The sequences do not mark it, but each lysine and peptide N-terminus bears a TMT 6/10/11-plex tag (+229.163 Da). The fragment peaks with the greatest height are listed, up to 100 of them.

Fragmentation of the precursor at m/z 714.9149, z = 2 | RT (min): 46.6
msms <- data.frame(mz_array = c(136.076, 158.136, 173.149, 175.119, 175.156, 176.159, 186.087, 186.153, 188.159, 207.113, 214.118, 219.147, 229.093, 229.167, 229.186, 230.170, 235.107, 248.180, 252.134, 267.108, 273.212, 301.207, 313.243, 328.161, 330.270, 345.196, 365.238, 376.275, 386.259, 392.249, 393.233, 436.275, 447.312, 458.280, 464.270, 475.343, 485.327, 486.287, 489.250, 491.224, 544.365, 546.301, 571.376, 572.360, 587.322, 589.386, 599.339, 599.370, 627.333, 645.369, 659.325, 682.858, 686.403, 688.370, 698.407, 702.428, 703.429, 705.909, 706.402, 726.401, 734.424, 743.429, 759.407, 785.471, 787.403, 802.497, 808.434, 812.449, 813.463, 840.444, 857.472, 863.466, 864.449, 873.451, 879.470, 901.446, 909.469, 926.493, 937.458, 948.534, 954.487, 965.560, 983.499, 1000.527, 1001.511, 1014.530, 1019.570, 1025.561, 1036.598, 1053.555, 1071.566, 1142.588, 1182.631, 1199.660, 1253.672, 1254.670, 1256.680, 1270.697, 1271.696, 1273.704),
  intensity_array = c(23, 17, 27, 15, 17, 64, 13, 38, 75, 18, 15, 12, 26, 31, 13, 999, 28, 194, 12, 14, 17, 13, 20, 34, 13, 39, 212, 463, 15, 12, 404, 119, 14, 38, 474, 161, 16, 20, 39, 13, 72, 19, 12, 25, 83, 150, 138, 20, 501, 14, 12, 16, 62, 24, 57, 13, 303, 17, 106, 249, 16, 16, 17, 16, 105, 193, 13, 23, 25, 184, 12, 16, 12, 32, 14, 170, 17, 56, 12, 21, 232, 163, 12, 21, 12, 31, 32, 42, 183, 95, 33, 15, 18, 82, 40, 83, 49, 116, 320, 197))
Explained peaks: 376.275 (y1), 475.343 (y2), 589.386 (y3), 703.429 (y4), 802.497 (y5), 965.560 (y6), 1036.598 (y7), 393.233 (b1), 464.270 (b2), 627.333 (b3), 726.401 (b4), 840.444 (b5), 954.487 (b6), 1053.555 (b7), 571.376 (y3-18), 572.360 (y3-17), 686.403 (y4-17), 785.471 (y5-17), 948.534 (y6-17), 1019.570 (y7-17), 937.458 (b6-17), 365.238 (a1), 436.275 (a2), 599.339 (a3), 698.407 (a4), 812.449 (a5), 926.493 (a6), 1025.561 (a7), 705.909 (precursor-18^2), 706.402 (precursor-17^2), 207.113 (internal-AY-28), 214.118 (internal-VN), 229.093 (internal-NN), 235.107 (internal-AY), 328.161 (internal-VNN), 491.224 (internal-YVNN), 136.076 (immonium Y), 230.170 (whole tag)
Candidate: YAYVNNVK
Confidence: 0.99
Molecular formula: C61[13C]8H107N13[15N]2O17; Error: -1.8 ppm; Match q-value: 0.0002; Residues the ladder does not order: none

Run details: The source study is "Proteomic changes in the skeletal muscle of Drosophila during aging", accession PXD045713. Species sampled: Drosophila melanogaster. Experimental condition: run type: fraction series; strain: w1118; material: thorax (skeletal muscle), male; mixed conditions: age 1 week and 8 weeks; fraction: 2. Proteins were subjected to digestion with trypsin. The instrument in this experiment was Orbitrap Fusion; ions were fragmented by HCD.